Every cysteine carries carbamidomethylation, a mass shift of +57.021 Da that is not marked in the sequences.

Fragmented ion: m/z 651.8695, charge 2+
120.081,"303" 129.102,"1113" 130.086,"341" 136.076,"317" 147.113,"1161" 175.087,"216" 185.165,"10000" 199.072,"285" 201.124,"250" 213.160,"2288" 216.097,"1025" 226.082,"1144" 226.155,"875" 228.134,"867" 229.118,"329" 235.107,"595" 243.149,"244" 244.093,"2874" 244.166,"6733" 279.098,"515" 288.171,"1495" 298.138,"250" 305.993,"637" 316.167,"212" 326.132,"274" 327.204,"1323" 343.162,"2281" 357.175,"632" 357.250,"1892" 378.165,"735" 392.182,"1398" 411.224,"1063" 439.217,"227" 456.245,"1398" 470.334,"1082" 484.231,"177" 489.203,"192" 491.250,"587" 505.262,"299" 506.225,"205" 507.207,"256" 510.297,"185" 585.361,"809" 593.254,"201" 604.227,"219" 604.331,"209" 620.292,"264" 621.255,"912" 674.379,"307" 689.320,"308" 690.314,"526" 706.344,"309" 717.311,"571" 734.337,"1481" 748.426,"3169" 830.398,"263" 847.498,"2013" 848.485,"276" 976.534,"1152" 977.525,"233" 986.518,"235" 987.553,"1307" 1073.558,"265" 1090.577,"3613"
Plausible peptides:
#1 VINEVYDILPK, probability 99%
Modified residues: none | Molecular formula: C61H99N13O18 | Calculated monoisotopic mass: 1301.7231 Da | Error: +1.0 ppm | From protein: CoA enzyme activase (CD630_17690, Q186X9) | Position in protein: 361-371 | Taxon: Clostridioides difficile | Residues whose order the peaks leave open: V1-I2
Assignments: y1-H2O = 129.102, y1-NH3 = 130.086, Y immonium = 136.076, y1 = 147.113, a2 = 185.165, int(EV-CO) = 201.124, b2 = 213.160, int(NE-CO) = 216.097, int(NE-H2O) = 226.082, y2-H2O = 226.155, int(IN) = 228.134, int(EV) = 229.118, int(NE) = 244.093, y2 = 244.166, int(YD) = 279.098, b3 = 327.204, int(NEV) = 343.162, int(INE) = 357.175, y3 = 357.250, int(VYD) = 378.165, int(EVY) = 392.182, b4-NH3 = 439.217, b4 = 456.245, y4 = 470.334, int(VYDI) = 491.250, int(NEVY) = 506.225, int(EVYD) = 507.207, y5 = 585.361, y6 = 748.426, y7 = 847.498, y8 = 976.534, y9-NH3 = 1073.558, y9 = 1090.577

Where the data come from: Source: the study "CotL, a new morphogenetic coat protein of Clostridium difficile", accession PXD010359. Origin (species): Clostridioides difficile 630. Recorded for this sample: strain: 630; material: spores; extract: total spore proteins, urea 8 M. Proteolysis was carried out with trypsin. Measured on Q Exactive HF (HCD).